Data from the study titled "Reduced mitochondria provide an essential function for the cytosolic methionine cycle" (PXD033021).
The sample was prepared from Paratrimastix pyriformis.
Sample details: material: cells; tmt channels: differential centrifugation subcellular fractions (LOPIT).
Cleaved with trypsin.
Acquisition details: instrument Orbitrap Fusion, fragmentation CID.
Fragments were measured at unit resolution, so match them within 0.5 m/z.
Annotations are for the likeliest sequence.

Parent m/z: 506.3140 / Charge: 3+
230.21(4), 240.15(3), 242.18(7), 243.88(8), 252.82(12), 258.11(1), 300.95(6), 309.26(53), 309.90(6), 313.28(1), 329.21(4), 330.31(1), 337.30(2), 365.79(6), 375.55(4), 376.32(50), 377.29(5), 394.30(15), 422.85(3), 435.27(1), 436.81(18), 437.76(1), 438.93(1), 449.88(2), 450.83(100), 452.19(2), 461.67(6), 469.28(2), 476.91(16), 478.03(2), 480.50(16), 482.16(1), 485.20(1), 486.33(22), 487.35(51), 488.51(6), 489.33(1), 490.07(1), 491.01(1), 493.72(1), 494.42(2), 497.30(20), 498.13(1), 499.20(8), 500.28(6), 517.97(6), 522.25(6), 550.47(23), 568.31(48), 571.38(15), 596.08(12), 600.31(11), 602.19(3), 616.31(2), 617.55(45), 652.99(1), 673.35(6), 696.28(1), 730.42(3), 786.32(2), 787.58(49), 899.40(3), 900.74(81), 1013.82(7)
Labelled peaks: 376.32 y1, 252.82 y2 2+, 617.55 y3, 309.26 y3 2+, 422.85 y6 2+, 329.21 b1, 673.35 b4, 900.74 b7, 450.83 b7 2+, 1013.82 b8, 571.38 b9 2+, 486.33 y2-H2O, 394.30 b6 2+ or y5 2+, 787.58 y5 or b6, 377.29 y1 isotope
Peptide matches:
  [TMT6plex]-VC[Carbamidomethyl]LAGGIIQK[TMT6plex] (0.99)
Elemental formula: C62[13C]8H123N15[15N]2O17S
Calculated monoisotopic mass: 1515.9213 Da
Error: -0.7 ppm
Matched intensity: 58%
Backbone bonds with an ion: 5 of 9
From protein: isoleucine--tRNA ligase (PAPYR_809, A0ABQ8UWE3)
Location: 336-345
Observed mass: 1515.920 Da